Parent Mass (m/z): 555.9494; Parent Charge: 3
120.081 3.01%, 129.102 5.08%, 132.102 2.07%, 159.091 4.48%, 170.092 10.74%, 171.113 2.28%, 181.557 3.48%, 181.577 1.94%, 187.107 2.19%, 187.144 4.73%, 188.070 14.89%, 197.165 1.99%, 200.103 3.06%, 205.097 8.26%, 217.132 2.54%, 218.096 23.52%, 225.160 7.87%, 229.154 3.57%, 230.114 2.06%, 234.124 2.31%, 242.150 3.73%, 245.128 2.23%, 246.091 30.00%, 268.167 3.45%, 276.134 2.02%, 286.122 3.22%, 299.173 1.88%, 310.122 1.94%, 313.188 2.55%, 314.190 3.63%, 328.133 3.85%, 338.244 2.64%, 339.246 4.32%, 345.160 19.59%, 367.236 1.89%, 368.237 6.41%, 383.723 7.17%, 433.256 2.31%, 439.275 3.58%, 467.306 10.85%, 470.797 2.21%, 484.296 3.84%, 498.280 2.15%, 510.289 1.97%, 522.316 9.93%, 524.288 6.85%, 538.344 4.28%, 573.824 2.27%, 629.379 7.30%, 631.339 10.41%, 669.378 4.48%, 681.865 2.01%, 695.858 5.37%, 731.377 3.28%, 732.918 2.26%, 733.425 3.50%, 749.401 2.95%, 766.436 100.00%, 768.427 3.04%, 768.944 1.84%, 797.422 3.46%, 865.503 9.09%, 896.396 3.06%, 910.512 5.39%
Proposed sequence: RLGDQVQLHVDEAW - very likely
From protein: Alanine--tRNA ligase, mitochondrial (AARS2, Q5JTZ9)
Position in protein: 611-624
Species: Homo sapiens
Order not shown by the fragments: R1-V6
Identified fragments:
159.091  imm. W
205.097  y1
276.134  y2
524.288  b9^2+
573.824  b10^2+
631.339  b11^2+
669.378  b6
695.858  b12^2+
731.377  b13^2+
797.422  b7
910.512  b8

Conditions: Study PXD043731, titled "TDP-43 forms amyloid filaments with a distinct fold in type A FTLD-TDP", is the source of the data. The sample was obtained from Homo sapiens. Protein cleavage by chymotrypsin. The peptide ions were fragmented by HCD; the mass spectrometer was Orbitrap Eclipse.